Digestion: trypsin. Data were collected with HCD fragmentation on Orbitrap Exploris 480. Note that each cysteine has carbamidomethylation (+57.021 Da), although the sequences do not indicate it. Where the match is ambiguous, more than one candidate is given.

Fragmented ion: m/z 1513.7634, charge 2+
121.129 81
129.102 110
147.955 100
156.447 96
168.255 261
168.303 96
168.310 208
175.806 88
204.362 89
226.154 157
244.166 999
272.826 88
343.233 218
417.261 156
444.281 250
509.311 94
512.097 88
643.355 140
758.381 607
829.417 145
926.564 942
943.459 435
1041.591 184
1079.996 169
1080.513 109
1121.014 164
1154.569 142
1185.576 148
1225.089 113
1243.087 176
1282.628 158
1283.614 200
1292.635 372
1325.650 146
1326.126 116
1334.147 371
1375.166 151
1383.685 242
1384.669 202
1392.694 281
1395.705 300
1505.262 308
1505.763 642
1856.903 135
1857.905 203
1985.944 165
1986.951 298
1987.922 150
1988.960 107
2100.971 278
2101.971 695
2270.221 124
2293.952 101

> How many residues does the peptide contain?
A total of 27 residues.

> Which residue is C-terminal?
Lysine, K.

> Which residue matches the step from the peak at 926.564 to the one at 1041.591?
The spacing of 115.027 matches asparagine (N) with deamidation, whose residue mass is 115.027.

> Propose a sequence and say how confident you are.
FRLPEDANPNQISCTLEN[+0.9840]GVLNVTVPK
Probability: 0.99

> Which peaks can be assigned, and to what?
y2 244.166; y3 343.233; y4 444.281; y9 926.564; y10 1041.591; b3 417.261; b5 643.355; b6 758.381; b7 829.417; b8 943.459; b10 1154.569; b11 1282.628; b12 1395.705; b16 1856.903; b17 1985.944; b18 2100.971; b21 2+ 1185.576; y1-H2O 129.102; y2-H2O 226.154; b23-NH3 2+ 1283.614; b24-NH3 2+ 1334.147; b25-NH3 2+ 1383.685; parent-NH3 2+ 1505.262; parent-NH3 2+ M+1 1505.763; b16 M+1 1857.905; b17 M+1 1986.951

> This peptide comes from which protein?
Seed maturation protein PM31 (PM31, Q9XET1, Glycine max), residues 111 to 137.